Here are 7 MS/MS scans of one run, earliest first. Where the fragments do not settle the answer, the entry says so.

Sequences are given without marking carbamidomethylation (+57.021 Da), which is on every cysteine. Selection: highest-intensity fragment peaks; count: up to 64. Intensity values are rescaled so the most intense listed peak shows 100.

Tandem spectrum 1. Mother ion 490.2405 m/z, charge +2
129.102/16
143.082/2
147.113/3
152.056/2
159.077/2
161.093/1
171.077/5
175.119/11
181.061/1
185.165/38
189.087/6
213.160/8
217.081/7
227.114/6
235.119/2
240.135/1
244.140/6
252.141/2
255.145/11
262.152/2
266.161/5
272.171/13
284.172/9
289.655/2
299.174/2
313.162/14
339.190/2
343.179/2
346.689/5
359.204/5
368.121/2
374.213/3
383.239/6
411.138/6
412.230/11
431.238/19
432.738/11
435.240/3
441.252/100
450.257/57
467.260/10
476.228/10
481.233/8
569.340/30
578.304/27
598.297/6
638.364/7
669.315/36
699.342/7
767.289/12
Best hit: SRS(ph)PLSPR
Certainty: very strong
Not ruled out: none close
Molecular formula: C37H67N14O15P
Error: +1.7 ppm
Bond coverage: 5 of 7
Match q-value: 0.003
Fragment ions: 175.12 is y1+ | 227.11 is b2-NH3+ | 244.14 is b2+ | 255.15 is y2-NH3+ | 262.15 is b5-H3PO4++ | 272.17 is y2+ | 313.16 is b3-H3PO4+ | 359.20 is y3+ | 411.14 is b3+ | 441.25 is p-H3PO4++ | 481.23 is p-H2O++ | 569.34 is y5+ | 638.36 is y6-H3PO4+

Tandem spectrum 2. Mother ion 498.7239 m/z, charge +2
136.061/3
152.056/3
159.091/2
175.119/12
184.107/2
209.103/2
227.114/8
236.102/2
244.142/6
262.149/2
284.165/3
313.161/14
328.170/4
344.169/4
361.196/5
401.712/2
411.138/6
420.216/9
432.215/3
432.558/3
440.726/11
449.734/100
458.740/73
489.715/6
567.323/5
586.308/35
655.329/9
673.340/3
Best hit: SRS(ph)PQWR
Certainty: very strong
Not ruled out: none close
Molecular formula: C39H62N15O14P
Error: -0.6 ppm
Bond coverage: 4 of 6
Fragment ions: 159.09 is imm. W | 175.12 is y1+ | 227.11 is b2-NH3+ | 244.14 is b2+ | 313.16 is b3-H3PO4+ | 328.17 is y5-H3PO4++ | 344.17 is y2-NH3+ | 361.20 is y2+ | 411.14 is b3+ | 449.73 is p-H3PO4++ | 489.72 is p-H2O++ | 586.31 is y4+ | 655.33 is y5-H3PO4+

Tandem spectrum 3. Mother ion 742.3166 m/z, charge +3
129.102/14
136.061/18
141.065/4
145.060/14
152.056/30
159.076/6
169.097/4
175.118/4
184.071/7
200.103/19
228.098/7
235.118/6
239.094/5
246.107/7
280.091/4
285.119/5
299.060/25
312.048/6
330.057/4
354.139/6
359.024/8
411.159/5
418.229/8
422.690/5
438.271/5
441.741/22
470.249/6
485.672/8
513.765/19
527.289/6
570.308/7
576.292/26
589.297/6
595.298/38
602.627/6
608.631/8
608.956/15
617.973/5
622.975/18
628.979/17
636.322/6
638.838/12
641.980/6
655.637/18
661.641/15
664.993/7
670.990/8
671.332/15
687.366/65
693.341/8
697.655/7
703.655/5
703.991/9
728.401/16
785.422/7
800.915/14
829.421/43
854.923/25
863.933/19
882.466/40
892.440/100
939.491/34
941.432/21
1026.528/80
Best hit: SGTGS(ph)GGST(ph)PHISGPGPGRPSSK
Certainty: weak
Not ruled out: SGTGS(ph)GGS(ph)TPHISGPGPGRPSSK, weak
These differ only in where the modification sits.
Fragment ions for the first candidate: 129.10 is y1-H2O+ | 141.07 is internal GT-H2O | 145.06 is b2+ | 159.08 is internal GT | 228.10 is b3-H2O+ | 235.12 is internal PH | 246.11 is b3+ | 285.12 is b4-H2O+ | 418.23 is y4+ | 441.74 is y9++ | 470.25 is y10++ | 513.77 is y11++ | 570.31 is y12++ | 638.84 is y13++ | 687.37 is y14++ | 728.40 is y7+ | 785.42 is y8+ | 800.92 is y17-H3PO4++ | 829.42 is y18-H3PO4++ | 882.47 is y9+ | 939.49 is y10+ | 941.43 is y20-H3PO4++ | 1026.53 is y11+

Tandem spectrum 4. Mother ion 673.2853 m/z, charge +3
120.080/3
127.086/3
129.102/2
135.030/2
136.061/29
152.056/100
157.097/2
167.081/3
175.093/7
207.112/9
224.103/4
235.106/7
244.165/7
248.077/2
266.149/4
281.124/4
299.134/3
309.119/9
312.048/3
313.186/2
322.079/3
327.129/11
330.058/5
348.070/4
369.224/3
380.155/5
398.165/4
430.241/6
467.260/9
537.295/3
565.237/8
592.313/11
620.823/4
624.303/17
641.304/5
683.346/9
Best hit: (pyro)-QNTASPGS(ph)PVNSHLPGS(ph)PK
Certainty: moderate
Not ruled out: (pyro)-QNTASPGSPVNS(ph)HLPGS(ph)PK, very weak; (pyro)-QNTAS(ph)PGSPVNSHLPGS(ph)PK, very weak
These differ only in where the modification sits.
Fragment ions for the first candidate: 129.10 is y1-H2O+ | 157.10 is y3-H3PO4++ | 244.17 is y2+ | 299.13 is a3+ | 309.12 is b3-H2O+ | 313.19 is y3-H3PO4+ | 322.08 is internal PGS(ph) | 327.13 is b3+ | 380.16 is b4-H2O+ | 398.17 is b4+ | 467.26 is y5-H3PO4+ | 565.24 is y5+ | 641.30 is y12-H3PO4++

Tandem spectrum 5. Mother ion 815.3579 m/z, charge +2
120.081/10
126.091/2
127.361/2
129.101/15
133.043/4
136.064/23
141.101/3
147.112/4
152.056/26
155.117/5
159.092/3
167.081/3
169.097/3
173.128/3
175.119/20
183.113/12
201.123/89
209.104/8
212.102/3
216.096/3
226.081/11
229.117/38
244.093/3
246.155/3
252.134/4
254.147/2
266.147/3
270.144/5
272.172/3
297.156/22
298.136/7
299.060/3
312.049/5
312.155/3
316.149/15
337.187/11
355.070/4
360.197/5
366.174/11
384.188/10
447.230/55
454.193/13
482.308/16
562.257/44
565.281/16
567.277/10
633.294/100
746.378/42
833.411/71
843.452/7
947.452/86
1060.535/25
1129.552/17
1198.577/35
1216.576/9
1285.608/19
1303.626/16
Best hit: DISSS(ph)LNSLADSNAR
Certainty: very strong
Not ruled out: none close
Molecular formula: C61H105N20O30P
Error: -1.9 ppm
Bond coverage: 12 of 14
Fragment ions: 175.12 is y1+ | 201.12 is a2+ | 229.12 is b2+ | 246.16 is y2+ | 298.14 is b3-H2O+ | 316.15 is b3+ | 360.20 is y3+ | 447.23 is y4+ | 562.26 is y5+ | 565.28 is y11-H3PO4++ | 633.29 is y6+ | 746.38 is y7+ | 833.41 is y8+ | 947.45 is y9+ | 1060.54 is y10+ | 1129.55 is y11-H3PO4+ | 1303.63 is y13-H3PO4+

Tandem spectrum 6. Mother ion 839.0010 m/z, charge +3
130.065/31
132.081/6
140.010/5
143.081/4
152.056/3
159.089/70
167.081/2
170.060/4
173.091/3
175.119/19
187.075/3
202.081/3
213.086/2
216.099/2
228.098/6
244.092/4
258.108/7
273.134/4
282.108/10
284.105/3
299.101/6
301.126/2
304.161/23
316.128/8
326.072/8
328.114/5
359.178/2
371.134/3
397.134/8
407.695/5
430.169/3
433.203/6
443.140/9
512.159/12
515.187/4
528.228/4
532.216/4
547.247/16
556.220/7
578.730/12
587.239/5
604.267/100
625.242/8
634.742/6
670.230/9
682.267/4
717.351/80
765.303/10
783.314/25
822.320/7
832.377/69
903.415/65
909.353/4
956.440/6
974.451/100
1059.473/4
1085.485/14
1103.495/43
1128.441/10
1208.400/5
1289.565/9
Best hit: SAS(ph)PDDDLGSSNWEAADLGNEER
Certainty: moderate
Not ruled out: S(ph)ASPDDDLGSSNWEAADLGNEER, very weak
These differ only in where the modification sits.
Fragment ions for the first candidate: 143.08 is internal AA | 159.09 is imm. W | 175.12 is y1+ | 202.08 is internal SN | 213.09 is internal PD | 216.10 is internal NE-CO | 228.10 is b3-H3PO4+ | 244.09 is internal NE | 258.11 is internal AAD | 273.13 is internal NW-CO | 301.13 is internal NW | 304.16 is y2+ | 316.13 is internal WE | 326.07 is b3+ | 328.11 is internal PDD | 359.18 is y6++ | 430.17 is internal NWE | 433.20 is y3+ | 443.14 is internal PDDD | 547.25 is y4+ | 556.22 is internal PDDDL | 587.24 is y5-NH3+ | 604.27 is y5+ | 670.23 is b7-H3PO4+ | 717.35 is y6+ | 783.31 is b8-H3PO4+ | 832.38 is y7+ | 903.42 is y8+ | 956.44 is y9-H2O+ | 974.45 is y9+ | 1085.49 is y10-H2O+ | 1103.50 is y10+ | 1128.44 is b12-H3PO4+ | 1208.40 is b12-H2O+ | 1289.57 is y11+

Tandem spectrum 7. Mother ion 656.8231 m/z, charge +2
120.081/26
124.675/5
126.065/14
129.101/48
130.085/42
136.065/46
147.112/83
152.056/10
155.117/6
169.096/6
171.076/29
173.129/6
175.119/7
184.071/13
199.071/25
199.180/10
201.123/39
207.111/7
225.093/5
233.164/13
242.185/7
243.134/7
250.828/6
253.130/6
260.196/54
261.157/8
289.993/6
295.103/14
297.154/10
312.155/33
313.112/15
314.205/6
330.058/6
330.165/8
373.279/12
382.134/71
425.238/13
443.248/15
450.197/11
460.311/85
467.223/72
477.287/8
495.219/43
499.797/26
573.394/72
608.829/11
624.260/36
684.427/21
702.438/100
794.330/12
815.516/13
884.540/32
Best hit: ESNS(ph)LEISLIK
Certainty: strong
Not ruled out: none close
Molecular formula: C53H94N13O23P
Error: -0.5 ppm
Bond coverage: 7 of 10
Fragment ions: 129.10 is y1-H2O+ | 130.09 is y1-NH3+ | 147.11 is y1+ | 173.13 is internal IS-CO | 199.07 is b2-H2O+ | 201.12 is internal IS | 242.19 is y2-H2O+ | 243.13 is internal LE | 260.20 is y2+ | 312.16 is internal EIS-H2O | 313.11 is b3-H2O+ | 314.21 is internal ISL | 330.17 is internal EIS | 373.28 is y3+ | 443.25 is internal LEIS | 460.31 is y4+ | 499.80 is y9-H3PO4++ | 573.39 is y5+ | 684.43 is y6-H2O+ | 702.44 is y6+ | 815.52 is y7+ | 884.54 is y8-H3PO4+

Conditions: Organism(s): Homo sapiens. The sample: material: cancer cell line. Digestion protease: trypsin. The mass spectrometer was Q Exactive Plus.